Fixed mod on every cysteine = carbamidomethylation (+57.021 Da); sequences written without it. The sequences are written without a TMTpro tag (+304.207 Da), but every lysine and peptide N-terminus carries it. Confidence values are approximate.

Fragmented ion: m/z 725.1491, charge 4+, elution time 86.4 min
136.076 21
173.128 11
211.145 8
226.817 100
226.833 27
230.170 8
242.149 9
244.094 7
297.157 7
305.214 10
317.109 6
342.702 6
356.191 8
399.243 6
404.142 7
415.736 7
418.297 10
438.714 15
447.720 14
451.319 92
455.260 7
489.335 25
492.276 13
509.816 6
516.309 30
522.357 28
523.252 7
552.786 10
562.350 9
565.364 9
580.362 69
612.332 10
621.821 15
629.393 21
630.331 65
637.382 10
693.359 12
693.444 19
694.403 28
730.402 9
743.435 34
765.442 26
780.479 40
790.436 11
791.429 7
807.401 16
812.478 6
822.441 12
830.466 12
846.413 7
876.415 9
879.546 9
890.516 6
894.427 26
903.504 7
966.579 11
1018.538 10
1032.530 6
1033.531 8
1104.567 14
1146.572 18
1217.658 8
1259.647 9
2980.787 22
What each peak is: y1 at 451.319; y2 at 522.357; y3 at 637.382; y4 at 694.403; y5 at 765.442; b3 at 693.359; b4 at 807.401; b5 at 894.427; b7 at 1104.567; b8 at 1217.658; b5-H2O at 876.415; internal LAG at 242.149; internal AGD at 244.094; internal LQN at 356.191; internal LQNV at 455.260; Y immonium at 136.076; cleaved tag at 305.214
Likeliest peptide: MQENSPLLQLQNVGYLAGDAK (0.99)
PTMs: only the fixed ones
Chemical formula: C115[13C]14H211N29[15N]4O39S
Calculated monoisotopic mass: 2896.5614 Da
Explained intensity: 30%
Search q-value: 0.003
Observed mass: 2896.567 Da

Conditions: Enzyme used for proteolysis: trypsin. Measured on Orbitrap Fusion Lumos.